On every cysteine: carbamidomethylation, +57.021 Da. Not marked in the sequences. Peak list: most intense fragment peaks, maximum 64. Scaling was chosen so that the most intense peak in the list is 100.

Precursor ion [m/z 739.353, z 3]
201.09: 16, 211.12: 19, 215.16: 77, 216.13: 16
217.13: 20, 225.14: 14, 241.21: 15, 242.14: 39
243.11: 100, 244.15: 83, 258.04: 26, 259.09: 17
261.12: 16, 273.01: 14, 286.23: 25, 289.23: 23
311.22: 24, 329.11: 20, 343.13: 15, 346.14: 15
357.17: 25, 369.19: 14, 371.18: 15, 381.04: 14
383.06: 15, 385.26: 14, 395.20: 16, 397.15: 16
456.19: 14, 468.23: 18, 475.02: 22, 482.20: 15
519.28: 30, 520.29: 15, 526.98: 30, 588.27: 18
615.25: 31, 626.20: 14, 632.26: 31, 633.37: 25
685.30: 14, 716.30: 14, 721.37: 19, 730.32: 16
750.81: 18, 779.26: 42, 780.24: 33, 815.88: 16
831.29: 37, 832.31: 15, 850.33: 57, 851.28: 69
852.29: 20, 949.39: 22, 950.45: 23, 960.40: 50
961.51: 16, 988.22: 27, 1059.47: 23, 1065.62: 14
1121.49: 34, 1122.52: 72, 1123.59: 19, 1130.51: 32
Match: AGLSEEELQEAVESEFSHPK
How sure: confident, 99%
Not ruled out: none in contention
Chemical formula: C95H146N24O37
Monoisotopic mass: 2215.0281 Da
Share of listed intensity explained: 27%
Protein match: Uncharacterized protein YitQ (yitQ, O06752)
Residues: 47-66
Species: Bacillus subtilis
Measured neutral mass: 2215.037 Da
Explained peaks:
b3 242.14
y2 244.15
b4-18 311.22
b4 329.11
y4 468.23
y5 615.25
b7 716.30
y13^2 750.81
y14^2 815.88
y7 831.29
y7+i 832.31
y8 960.40
y8+i 961.51
y17^2 988.22
y9 1059.47
y10 1130.51

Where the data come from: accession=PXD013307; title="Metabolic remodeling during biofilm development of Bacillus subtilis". The sample under study is from Bacillus subtilis subsp. subtilis NCIB 3610 = ATCC 6051 = DSM 10. Sample details: strain: NCIB 3610; material: pellicle biofilm cells; time: 28 h. enzyme=trypsin. The fragmentation method was HCD. Fragment masses are of low resolution, good to about 0.5 m/z.